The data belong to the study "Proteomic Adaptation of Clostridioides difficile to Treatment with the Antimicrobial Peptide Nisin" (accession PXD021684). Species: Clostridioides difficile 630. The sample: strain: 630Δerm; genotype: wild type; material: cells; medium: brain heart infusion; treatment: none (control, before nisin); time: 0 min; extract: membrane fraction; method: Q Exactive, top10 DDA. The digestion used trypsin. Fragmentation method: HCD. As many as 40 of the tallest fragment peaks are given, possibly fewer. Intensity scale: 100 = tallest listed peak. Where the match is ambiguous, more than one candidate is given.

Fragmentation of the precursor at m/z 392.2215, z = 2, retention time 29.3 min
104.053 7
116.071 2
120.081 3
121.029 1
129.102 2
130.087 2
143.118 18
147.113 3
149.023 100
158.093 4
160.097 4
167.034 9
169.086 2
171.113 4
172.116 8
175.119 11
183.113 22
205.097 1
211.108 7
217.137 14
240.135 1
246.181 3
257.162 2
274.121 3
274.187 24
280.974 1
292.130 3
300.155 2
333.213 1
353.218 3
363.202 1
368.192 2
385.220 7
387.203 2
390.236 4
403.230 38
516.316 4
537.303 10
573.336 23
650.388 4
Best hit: [-17.0265]-QVGLEVR (prob. 99%)
Mods: cyclisation to pyroglutamate on the N-terminus | Molecular formula: C34H58N10O11 | Calculated monoisotopic mass: 782.4287 Da | Error: -0.3 ppm | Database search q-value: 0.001 | Protein's organism: Clostridioides difficile | Order taken from the database: Q1-V2
Annotation: 158.093: y1-NH3+, 175.119: y1+, 183.113: a2+, 211.108: b2+, 240.135: a3+, 257.162: y2-NH3+, 274.187: y2+, 300.155: int. GLE, 363.202: b4-H2O+, 385.220: y3-H2O+, 403.230: y3+, 516.316: y4+, 573.336: y5+